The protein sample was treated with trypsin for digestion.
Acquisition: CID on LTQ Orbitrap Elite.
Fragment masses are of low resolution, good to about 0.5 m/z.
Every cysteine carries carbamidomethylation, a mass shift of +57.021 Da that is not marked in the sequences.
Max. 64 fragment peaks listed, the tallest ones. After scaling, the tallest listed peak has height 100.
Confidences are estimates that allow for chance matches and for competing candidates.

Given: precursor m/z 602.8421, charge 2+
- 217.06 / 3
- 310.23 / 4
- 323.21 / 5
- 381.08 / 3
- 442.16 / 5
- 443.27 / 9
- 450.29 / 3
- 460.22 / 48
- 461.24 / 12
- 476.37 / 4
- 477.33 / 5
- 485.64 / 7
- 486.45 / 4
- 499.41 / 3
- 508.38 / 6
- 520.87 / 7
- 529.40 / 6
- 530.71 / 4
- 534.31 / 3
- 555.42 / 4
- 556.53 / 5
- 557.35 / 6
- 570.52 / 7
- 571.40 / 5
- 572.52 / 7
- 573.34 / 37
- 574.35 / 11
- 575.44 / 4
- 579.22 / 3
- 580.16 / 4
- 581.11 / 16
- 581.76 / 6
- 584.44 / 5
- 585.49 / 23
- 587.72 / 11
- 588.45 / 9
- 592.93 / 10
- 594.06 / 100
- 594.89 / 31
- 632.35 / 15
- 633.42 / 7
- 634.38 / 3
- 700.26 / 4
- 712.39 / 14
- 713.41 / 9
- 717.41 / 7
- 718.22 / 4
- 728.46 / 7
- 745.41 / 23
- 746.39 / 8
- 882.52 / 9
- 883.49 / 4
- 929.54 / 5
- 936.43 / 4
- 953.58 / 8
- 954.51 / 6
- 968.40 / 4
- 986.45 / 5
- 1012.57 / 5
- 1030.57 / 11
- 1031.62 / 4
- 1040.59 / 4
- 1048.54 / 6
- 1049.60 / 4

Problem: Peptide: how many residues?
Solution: Length: 10 residues.

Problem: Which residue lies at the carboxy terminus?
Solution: R, arginine.

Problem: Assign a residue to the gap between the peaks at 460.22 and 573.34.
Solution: Taking the difference yields 113.12, in agreement with leucine or isoleucine (L/I), residue mass 113.08.

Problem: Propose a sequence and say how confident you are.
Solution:
#1 FSAK(+42.01)RLPSTR 99%

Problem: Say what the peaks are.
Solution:
217.06: b2-H2O
443.27: y4-NH3
450.29: y7++
460.22: y4
461.24: y4 isotope
476.37: b4
529.40: y9++
573.34: y5
574.35: y5 isotope
594.06: precursor-H2O++
632.35: b5
633.42: b5 isotope
712.39: y6-NH3
717.41: a6
728.46: b6-NH3
745.41: b6
746.39: b6 isotope
882.52: y7-NH3
883.49: y7-NH3 isotope
929.54: b8
953.58: y8-NH3
954.51: y8-NH3 isotope
1012.57: b9-H2O
1030.57: b9
1031.62: b9 isotope
1040.59: y9-NH3

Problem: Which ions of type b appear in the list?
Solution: b4, b5, b6, b8 and b9.